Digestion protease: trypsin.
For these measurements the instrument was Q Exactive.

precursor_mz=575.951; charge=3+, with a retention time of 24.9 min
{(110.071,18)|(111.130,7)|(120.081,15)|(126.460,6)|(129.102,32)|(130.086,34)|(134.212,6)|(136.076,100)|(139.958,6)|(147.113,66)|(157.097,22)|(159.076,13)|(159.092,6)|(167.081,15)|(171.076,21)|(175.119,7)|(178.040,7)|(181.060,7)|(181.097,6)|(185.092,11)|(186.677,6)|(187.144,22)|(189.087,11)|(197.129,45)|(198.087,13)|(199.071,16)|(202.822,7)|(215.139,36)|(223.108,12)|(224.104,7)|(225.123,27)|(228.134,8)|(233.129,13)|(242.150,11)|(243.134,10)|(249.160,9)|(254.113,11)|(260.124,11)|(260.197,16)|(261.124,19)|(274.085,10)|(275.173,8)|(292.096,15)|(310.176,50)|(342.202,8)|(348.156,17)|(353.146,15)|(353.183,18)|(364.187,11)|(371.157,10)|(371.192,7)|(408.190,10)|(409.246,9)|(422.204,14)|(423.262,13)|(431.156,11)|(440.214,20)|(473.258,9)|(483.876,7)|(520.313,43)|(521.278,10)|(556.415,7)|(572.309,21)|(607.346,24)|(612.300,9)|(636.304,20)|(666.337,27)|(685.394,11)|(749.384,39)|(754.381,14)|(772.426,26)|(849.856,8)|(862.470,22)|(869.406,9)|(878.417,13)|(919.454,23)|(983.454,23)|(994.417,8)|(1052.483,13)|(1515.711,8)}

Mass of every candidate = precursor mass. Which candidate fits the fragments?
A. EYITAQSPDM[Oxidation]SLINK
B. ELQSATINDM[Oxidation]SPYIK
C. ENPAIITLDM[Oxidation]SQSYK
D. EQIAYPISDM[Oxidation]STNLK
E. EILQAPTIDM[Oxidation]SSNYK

B: ELQSATINDM[Oxidation]SPYIK. Matching b and y ions: 1 for A, 10 for B, 3 for C, 3 for D and 3 for E.

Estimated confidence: 99%
Ions assigned:
129.10  y1-H2O+
130.09  y1-NH3+
136.08  Y immonium
147.11  y1+
215.14  a2+
225.12  b2-H2O+
243.13  b2+
260.12  int(SAT)
260.20  y2+
348.16  int(SPY)
353.18  b3-H2O+
371.19  b3+
423.26  y3+
440.21  b4-H2O+
520.31  y4+
607.35  y5+
612.30  b6-H2O+
754.38  y6+
869.41  y7+
919.45  y8-CH4SO+
983.45  y8+